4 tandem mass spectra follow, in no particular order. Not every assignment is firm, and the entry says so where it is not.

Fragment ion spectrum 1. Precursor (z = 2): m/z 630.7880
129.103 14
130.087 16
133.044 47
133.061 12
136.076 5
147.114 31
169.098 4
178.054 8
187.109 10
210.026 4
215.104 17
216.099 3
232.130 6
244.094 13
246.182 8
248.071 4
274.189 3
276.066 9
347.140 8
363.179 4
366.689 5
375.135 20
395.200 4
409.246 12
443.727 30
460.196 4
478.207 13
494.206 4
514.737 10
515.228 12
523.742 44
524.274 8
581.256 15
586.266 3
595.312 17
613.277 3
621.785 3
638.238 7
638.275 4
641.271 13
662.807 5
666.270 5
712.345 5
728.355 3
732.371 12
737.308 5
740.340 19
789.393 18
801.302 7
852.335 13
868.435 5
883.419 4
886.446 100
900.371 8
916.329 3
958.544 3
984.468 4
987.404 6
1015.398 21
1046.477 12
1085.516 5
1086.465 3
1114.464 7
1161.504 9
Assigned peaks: 147.114 y1; 246.182 y2; 409.246 y3; 524.274 y4; 595.312 y5; 732.371 y6; 366.689 y6++; 789.393 y7; 395.200 y7++; 886.446 y8; 443.727 y8++; 1046.477 y9; 523.742 y9++; 1161.504 y10; 581.256 y10++; 215.104 b2; 375.135 b3; 666.270 b6; 737.308 b7; 852.335 b8; 1015.398 b9; 1114.464 b10; 129.103 y1-H2O; 130.087 y1-NH3; 868.435 y8-H2O; 514.737 y9-H2O++; 515.228 y9-NH3++; 187.109 a2; 347.140 a3; 638.275 a6; 987.404 a9; 1086.465 a10; 621.785 p-H2O++; 248.071 int(DC[Carbamidomethyl]-CO); 276.066 int(DC[Carbamidomethyl]); 363.179 int(PGHA); 478.207 int(PGHAD); 641.271 int(PGHADY); 133.044 Imm-C(cam); 136.076 Imm-Y
Shortlist:
* VDC[Carbamidomethyl]PGHADYVK (0.99)
Cleavages seen: 10 of 10

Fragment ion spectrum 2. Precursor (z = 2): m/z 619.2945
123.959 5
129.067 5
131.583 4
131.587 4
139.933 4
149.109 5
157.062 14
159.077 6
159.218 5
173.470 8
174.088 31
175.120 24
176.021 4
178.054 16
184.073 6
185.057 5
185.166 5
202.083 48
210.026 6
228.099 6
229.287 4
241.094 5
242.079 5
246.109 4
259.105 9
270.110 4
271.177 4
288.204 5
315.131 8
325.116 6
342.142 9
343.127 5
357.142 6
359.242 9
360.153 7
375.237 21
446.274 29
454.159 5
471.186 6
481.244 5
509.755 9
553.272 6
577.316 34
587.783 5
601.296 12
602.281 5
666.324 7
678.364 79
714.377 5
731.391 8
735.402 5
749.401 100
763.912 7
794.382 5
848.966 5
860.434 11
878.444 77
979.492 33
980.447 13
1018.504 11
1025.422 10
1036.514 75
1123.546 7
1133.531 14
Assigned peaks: 175.120 y1; 288.204 y2; 359.242 y3; 446.274 y4; 577.316 y5; 678.364 y6; 749.401 y7; 878.444 y8; 979.492 y9; 1036.514 y10; 1123.546 y11; 202.083 b2; 259.105 b3; 360.153 b4; 271.177 y2-NH3; 731.391 y7-H2O; 860.434 y8-H2O; 481.244 y9-H2O++; 1018.504 y10-H2O; 509.755 y10-H2O++; 553.272 y11-H2O++; 184.073 b2-H2O; 185.057 b2-NH3; 241.094 b3-H2O; 242.079 b3-NH3; 342.142 b4-H2O; 343.127 b4-NH3; 471.186 b5-H2O; 174.088 a2; 159.077 int(GT); 228.099 int(SGT-H2O); 246.109 int(SGT)
Shortlist:
* NSGTEATMSAIR (0.99)
Cleavages seen: 11 of 11; Protein: Glutamate-1-semialdehyde 2,1-aminomutase (hemL, Q1Q3G1)

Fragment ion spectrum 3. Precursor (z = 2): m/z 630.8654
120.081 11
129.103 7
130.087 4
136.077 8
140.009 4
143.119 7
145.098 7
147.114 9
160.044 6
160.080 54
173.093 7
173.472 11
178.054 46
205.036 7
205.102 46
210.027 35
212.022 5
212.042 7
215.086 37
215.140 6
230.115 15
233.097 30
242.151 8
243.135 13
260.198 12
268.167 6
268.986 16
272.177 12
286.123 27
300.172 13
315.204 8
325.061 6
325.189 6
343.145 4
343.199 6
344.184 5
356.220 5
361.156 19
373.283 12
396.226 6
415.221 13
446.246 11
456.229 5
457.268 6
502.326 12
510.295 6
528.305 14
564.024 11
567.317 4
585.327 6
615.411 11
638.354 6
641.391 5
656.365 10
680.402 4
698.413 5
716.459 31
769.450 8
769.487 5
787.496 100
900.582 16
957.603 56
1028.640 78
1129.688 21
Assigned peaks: 147.114 y1; 260.198 y2; 373.283 y3; 502.326 y4; 615.411 y5; 716.459 y6; 787.496 y7; 900.582 y8; 957.603 y9; 1028.640 y10; 1129.688 y11; 233.097 b2; 361.156 b4; 129.103 y1-H2O; 130.087 y1-NH3; 769.487 y7-H2O; 215.086 b2-H2O; 286.123 b3-H2O; 343.145 b4-H2O; 456.229 b5-H2O; 205.102 a2; 145.098 int(TA-CO); 173.093 int(TA); 215.140 int(TL); 230.115 int(TAG); 242.151 int(AGI); 243.135 int(LE); 343.199 int(TAGI); 344.184 int(TLE); 356.220 int(LEI); 415.221 int(ATLE); 457.268 int(TLEI)
Shortlist:
* MTAGIATLEILK (0.99)
Cleavages seen: 11 of 11; Protein: Glutamate-1-semialdehyde 2,1-aminomutase (hemL, Q1Q3G1)

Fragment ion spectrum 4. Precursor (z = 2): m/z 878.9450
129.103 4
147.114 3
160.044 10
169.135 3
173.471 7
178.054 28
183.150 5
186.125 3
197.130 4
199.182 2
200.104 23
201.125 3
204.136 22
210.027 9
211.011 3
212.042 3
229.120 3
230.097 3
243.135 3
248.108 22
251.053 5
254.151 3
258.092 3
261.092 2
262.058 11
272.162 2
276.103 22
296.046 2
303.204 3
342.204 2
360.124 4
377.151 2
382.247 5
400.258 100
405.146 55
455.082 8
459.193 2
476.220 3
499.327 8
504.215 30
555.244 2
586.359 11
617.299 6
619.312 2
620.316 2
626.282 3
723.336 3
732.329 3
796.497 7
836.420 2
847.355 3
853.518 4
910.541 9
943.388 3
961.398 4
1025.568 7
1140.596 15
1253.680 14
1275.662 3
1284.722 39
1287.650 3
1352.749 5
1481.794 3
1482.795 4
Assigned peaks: 147.114 y1; 204.136 y2; 303.204 y3; 400.258 y4; 499.327 y5; 586.359 y6; 796.497 y8; 853.518 y9; 910.541 y10; 1025.568 y11; 1140.596 y12; 1253.680 y13; 1352.749 y14; 1481.794 y15; 276.103 b2; 405.146 b3; 504.215 b4; 617.299 b5; 732.329 b6; 847.355 b7; 961.398 b9; 129.103 y1-H2O; 186.125 y2-H2O; 382.247 y4-H2O; 258.092 b2-H2O; 943.388 b9-H2O; 248.108 a2; 377.151 a3; 476.220 a4; 169.135 int(VP-CO); 197.130 int(VP); 201.125 int(IS); 229.120 int(EV); 254.151 int(PVG); 261.092 int(ME); 342.204 int(EVL); 1482.795 y15 13C
Shortlist:
* [Carbamidomethyl]-SMEVLDDGGPISVPVGK (0.70)

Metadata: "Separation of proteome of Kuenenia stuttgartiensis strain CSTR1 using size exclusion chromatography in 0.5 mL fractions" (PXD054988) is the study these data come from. Species: Candidatus Kuenenia stuttgartensis. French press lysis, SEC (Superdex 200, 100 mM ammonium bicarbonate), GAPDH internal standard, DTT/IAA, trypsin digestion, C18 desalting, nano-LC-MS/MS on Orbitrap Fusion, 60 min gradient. The protease here was trypsin. Peptides were fragmented with HCD and the spectra were recorded on Orbitrap Fusion.